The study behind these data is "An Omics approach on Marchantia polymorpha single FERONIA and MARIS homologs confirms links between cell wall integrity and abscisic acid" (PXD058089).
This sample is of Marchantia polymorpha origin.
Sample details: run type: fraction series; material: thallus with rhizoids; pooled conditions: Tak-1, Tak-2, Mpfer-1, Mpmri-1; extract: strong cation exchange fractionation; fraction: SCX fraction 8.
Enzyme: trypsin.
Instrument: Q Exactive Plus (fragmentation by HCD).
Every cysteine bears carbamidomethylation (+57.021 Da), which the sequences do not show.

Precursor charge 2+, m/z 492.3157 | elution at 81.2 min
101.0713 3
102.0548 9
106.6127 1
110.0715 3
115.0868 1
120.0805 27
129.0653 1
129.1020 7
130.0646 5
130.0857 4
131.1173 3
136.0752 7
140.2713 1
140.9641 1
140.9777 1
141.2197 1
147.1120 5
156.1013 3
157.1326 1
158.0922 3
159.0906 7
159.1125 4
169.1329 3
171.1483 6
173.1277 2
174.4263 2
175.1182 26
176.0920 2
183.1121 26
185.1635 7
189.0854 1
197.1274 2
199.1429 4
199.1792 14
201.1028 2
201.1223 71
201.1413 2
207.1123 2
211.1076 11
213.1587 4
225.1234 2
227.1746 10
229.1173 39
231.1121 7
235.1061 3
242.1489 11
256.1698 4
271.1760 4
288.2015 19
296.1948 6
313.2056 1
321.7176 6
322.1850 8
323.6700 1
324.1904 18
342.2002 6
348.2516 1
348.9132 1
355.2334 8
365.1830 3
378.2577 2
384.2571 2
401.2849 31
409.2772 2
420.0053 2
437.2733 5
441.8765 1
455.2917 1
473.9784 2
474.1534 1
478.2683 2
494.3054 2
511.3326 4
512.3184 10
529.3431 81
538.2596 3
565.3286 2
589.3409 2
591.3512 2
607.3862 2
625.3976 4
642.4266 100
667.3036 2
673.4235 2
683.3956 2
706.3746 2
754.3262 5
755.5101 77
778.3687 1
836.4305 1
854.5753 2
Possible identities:
* EVILQILR | 0.99
Elemental formula: C45H82N12O12 | Precursor mass error: -0.7 ppm | Matched intensity: 74% | Bonds covered: 7 of 7 | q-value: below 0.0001 | Observed mass: 982.617 Da | Residues whose order the peaks leave open: none
Peaks accounted for: {"imm. Q": 101.0713, "a1": 102.0548, "y1-17": 158.0922, "y1": 175.1182, "int VI-28": 185.1635, "int IL-28": 199.1792, "a2": 201.1223, "b2-18": 211.1076, "int VI": 213.1587, "int IL": 227.1746, "b2": 229.1173, "int LQ": 242.1489, "y2-17": 271.1760, "y2": 288.2015, "y5-17^2": 313.2056, "y5^2": 321.7176, "b3-18": 324.1904, "b3": 342.2002, "int ILQ": 355.2334, "y6^2": 378.2577, "y3-17": 384.2571, "y3": 401.2849, "b4-18": 437.2733, "y4-18": 511.3326, "y4-17": 512.3184, "y4": 529.3431, "b5-18": 565.3286, "y5-17": 625.3976, "y5": 642.4266, "y6": 755.5101, "y7": 854.5753}